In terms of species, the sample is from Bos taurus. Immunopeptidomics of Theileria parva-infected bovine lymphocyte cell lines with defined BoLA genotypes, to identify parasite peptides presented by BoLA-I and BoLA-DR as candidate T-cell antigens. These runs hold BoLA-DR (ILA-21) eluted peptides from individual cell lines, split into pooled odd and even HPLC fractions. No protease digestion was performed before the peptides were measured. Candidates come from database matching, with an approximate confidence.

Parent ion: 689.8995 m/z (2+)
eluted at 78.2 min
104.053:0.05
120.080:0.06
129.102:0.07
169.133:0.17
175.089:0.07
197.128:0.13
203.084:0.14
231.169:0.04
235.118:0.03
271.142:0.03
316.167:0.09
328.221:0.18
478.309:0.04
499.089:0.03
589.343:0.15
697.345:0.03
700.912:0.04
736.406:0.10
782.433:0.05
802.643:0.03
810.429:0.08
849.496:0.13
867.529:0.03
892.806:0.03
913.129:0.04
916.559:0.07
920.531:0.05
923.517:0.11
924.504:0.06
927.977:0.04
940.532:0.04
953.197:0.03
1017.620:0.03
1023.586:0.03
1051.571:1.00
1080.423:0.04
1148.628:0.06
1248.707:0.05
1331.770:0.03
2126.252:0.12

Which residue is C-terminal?
It is leucine or isoleucine (L/I).

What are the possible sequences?
MALFPHLLQPVL, probability 99%

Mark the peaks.
104.053 imm. M; 120.080 imm. F; 169.133 internal PV-CO; 175.089 a2; 197.128 internal PV; 203.084 b2; 231.169 y2; 235.118 internal PH; 316.167 b3; 328.221 y3; 589.343 internal PHLLQ; 697.345 b6; 782.433 a7; 810.429 b7; 916.559 y8; 923.517 b8; 1051.571 b9; 1148.628 b10

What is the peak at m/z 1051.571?
The ion b9 gives the peak at m/z 1051.571; it corresponds to the first 9 residues (MALFPHLLQ), charge 1+.